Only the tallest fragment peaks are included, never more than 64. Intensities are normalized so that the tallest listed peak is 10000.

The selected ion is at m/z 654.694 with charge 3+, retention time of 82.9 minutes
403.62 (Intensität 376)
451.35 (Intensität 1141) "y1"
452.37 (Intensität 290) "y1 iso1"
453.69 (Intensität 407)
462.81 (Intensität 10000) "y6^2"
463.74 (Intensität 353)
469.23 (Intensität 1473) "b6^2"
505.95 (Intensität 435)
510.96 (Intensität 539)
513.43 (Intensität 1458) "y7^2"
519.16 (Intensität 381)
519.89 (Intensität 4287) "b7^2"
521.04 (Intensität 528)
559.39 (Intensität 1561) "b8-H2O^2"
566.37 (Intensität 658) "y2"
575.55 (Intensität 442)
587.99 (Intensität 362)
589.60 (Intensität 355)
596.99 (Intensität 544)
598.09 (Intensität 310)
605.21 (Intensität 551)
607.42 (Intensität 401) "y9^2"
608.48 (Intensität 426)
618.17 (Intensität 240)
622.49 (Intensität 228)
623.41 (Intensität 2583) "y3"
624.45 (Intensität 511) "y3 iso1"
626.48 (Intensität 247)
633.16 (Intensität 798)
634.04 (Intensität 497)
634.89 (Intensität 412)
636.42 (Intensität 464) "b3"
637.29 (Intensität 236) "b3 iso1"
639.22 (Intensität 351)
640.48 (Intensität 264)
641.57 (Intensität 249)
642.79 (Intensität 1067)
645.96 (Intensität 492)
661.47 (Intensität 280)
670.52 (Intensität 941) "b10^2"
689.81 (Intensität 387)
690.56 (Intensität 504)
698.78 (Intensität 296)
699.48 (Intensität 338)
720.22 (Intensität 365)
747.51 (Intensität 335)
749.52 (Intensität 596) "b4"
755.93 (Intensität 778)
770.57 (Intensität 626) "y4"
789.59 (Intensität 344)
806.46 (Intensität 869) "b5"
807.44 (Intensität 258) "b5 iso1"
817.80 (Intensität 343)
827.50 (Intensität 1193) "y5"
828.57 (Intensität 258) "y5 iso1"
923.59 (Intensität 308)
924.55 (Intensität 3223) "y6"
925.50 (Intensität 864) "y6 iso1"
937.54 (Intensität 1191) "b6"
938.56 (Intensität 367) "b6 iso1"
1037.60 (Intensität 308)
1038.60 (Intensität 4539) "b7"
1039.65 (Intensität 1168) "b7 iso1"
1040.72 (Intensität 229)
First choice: (+304.21)-MSILGMTPGFGDK(+304.21), 0.99
Modified residues: a TMTpro tag on the N-terminus and a TMTpro tag on K13; Molecular formula: C75[13C]14H146N16[15N]4O24S2; Theoretical neutral mass: 1961.0611 Da; Intensity explained: 72%; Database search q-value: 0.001; Source protein: Glutamate dehydrogenase 1, mitochondrial (GLUD1, P00367); Residues: 290-302; Protein's organism: Homo sapiens; Observed mass: 1961.060 Da; Termini: one end was not made by the enzyme

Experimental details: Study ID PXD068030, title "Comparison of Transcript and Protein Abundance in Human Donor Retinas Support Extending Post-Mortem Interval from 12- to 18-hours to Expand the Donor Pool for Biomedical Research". The sample derives from Homo sapiens. enzyme=trypsin. Tandem mass spectra were obtained on Orbitrap Eclipse by means of CID fragmentation. Expect fragment mass errors of up to 0.5 m/z.